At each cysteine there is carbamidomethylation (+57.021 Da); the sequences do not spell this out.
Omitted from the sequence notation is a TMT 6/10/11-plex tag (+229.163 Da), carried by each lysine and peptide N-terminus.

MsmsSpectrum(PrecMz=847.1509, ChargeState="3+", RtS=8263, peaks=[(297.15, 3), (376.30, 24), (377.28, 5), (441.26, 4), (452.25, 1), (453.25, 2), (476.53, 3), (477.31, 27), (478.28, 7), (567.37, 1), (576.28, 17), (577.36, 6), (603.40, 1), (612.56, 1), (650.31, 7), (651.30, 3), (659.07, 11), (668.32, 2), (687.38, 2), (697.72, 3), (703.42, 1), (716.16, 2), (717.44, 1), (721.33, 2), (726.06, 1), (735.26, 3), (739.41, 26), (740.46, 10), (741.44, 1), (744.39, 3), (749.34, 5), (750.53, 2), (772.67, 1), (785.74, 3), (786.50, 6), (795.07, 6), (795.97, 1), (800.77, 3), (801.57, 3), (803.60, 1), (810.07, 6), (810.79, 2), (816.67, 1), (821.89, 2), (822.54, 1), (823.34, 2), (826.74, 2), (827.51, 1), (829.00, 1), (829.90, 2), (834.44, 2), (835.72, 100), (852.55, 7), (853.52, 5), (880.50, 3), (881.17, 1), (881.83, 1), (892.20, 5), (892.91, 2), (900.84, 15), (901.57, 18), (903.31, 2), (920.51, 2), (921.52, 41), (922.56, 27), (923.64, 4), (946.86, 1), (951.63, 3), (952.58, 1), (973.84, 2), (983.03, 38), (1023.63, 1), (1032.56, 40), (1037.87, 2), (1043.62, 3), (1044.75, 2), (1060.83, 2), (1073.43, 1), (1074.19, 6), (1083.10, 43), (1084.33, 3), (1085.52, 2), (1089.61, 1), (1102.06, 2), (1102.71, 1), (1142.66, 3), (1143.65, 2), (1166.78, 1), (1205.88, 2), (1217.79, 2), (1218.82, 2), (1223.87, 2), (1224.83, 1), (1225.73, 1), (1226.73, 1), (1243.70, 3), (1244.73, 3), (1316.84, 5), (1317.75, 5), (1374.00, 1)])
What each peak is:
376.30,y1
477.31,y2
576.28,y3
739.41,y4
852.55,y5
951.63,y6
810.07,y14++
921.52,b6
1217.79,b9
1316.84,b10
659.07,b10++
687.38,b11++
744.39,b13++
795.07,b14++
983.03,b17++
835.72,b15-H2O++
900.84,b16++ or y16-H2O++
1032.56,y18++ or b18++
377.28,y1 isotope
478.28,y2 isotope
577.36,y3 isotope
740.46,y4 isotope
922.56,b6 isotope
952.58,y6 isotope
1218.82,b9 isotope
Proposed peptide: VFMNTVPAQVGGGTVLYVTK, probability 99%
Modifications: only the fixed ones | Chemical formula: C111[13C]8H193N25[15N]2O31S | Matched intensity: 65% | Backbone bonds with an ion: 11 of 19 | From protein: Cysteine desulfurase (PAPYR_6160, A0ABQ8UIG4) | Position in protein: 354-373 | Organism: Paratrimastix pyriformis | Order not shown by the fragments: V1-V6, P7-Q9

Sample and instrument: Species: Paratrimastix pyriformis. Conditions of this sample: material: cells; tmt channels: differential centrifugation subcellular fractions (LOPIT). Proteins were proteolysed with trypsin. Which instrument and fragmentation? Orbitrap Fusion and CID. The fragment scans are low resolution (about ±0.5 m/z).